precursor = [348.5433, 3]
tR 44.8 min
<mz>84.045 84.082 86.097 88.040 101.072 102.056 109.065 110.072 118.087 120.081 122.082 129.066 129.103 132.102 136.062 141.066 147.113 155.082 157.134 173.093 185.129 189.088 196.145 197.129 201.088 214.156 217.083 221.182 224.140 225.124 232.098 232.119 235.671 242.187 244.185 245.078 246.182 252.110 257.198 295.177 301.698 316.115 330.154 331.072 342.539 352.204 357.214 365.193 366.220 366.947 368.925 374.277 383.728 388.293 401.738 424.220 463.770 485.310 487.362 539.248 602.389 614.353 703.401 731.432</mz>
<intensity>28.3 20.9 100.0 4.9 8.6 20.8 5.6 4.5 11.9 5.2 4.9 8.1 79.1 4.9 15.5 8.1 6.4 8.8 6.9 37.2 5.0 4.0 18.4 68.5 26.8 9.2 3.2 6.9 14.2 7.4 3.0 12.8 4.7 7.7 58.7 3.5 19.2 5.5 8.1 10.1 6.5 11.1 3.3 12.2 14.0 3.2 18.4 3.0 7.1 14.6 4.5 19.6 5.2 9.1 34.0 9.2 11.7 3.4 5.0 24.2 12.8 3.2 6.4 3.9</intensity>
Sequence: QLAEDLKKV - almost certain, 99%
Molecular formula: C46H82N12O15
Precursor error: +5.6 ppm
Matched intensity: 64%
Cleavages seen: 7 of 8
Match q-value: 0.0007
Explained peaks:
* 118.09 = y1 +V
* 246.18 = y2 +K
* 374.28 = y3 +K
* 487.36 = y4 +L
* 244.19 = y4++
* 602.39 = y5 +D
* 301.70 = y5++
* 731.43 = y6 +E
* 366.22 = y6++
* 401.74 = y7++ +A
* 463.77 = b8++
* 235.67 = y4-NH3++
* 357.21 = y6-H2O++
* 224.14 = b2-H2O
* 225.12 = b2-NH3
* 295.18 = b3-H2O
* 424.22 = b4-H2O
* 539.25 = b5-H2O
* 101.07 = a1
* 214.16 = a2
* 342.54 = prec-H2O+++
* 157.13 = int LA-CO
* 173.09 = int AE-CO
* 185.13 = int LA
* 201.09 = int AE
* 217.08 = int ED-CO
* 242.19 = int LK
* 245.08 = int ED
* 257.20 = int KK
* 316.12 = int AED
* 485.31 = int DLKK
* 84.05 = immonium E-H2O
* 84.08 = immonium K-NH3
* 86.10 = immonium L/I
* 88.04 = immonium D
* 102.06 = immonium E

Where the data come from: The sample was taken from Homo sapiens. Recorded for this sample: strain: HAP1; material: cultured cells; extract: HLA class I immunopeptides (W6/32 immunoprecipitation). Note that the peptides were measured with no protease digestion. The fragmentation method was HCD, and the measurements were made on Q Exactive HF.